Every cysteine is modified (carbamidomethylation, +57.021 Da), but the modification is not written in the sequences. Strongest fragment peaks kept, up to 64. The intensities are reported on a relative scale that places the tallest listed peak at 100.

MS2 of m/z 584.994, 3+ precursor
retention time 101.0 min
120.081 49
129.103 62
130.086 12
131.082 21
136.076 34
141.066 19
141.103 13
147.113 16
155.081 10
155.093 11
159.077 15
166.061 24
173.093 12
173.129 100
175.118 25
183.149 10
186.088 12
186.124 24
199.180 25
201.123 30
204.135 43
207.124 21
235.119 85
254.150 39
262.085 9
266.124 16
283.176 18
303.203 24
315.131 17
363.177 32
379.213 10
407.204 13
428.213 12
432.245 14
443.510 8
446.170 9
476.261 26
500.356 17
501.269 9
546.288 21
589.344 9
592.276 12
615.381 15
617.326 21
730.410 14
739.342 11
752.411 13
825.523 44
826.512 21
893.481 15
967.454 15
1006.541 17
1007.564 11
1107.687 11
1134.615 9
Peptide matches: {"ASLIPHQLYIANEVGK": "99%"}
PTMs: none
Share of listed intensity explained: 42%
From protein: RNA polymerase-associated protein RapA (rapA, B4F2H6)
Species: Proteus mirabilis
Order not shown by the fragments: A1-S2, L3-H6, Q7-L8
Interpreted peaks: 129.103 y1-H2O, 130.086 y1-NH3, 131.082 a2, 136.076 imm Y, 141.066 b2-H2O, 147.113 y1, 159.077 b2, 186.124 y2-H2O, 204.135 y2, 254.150 b3-H2O, 303.203 y3, 315.131 internal-ANE, 363.177 internal-PHQ, 428.213 internal-IANE, 432.245 y4, 476.261 internal-IPHQ, 546.288 y5, 617.326 y6, 730.410 y7, 752.411 internal-PHQLYI, 893.481 y8, 1134.615 y10

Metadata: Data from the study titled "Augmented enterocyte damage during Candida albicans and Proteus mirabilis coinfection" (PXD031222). The study covers Candida albicans and Proteus mirabilis HI4320. Sample details: strain: HI4320; medium: KBM cell culture medium; treatment: none (unconditioned medium); time: 5 h. Proteolysis: trypsin. Recorded on Q Exactive HF.